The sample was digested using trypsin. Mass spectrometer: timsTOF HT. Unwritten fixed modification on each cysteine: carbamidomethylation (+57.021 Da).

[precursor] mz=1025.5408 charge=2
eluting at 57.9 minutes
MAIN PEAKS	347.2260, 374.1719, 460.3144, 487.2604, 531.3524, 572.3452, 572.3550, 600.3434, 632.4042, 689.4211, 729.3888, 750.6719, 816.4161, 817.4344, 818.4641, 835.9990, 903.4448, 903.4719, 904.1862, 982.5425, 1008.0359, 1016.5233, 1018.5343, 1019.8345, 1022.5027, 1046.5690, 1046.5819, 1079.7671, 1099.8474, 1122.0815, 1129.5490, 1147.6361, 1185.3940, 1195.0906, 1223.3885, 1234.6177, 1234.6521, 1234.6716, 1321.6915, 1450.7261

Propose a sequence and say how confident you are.
* MLELLESSTDLEGTALVTK - almost certain, 99%

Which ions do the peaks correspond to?
b5 600.3434
b6 729.3888
b4 487.2604
y7 689.4211
y12 1234.6521
y5 531.3524
prec-H2O^2 1016.5233
y13 1321.6915
b8 903.4448
b3 374.1719
y4 460.3144
a5 572.3452
y3 347.2260
y8 818.4641
y11 1147.6361
y10 1046.5690
y6 632.4042
y14 1450.7261
y17^2 903.4719
b7 816.4161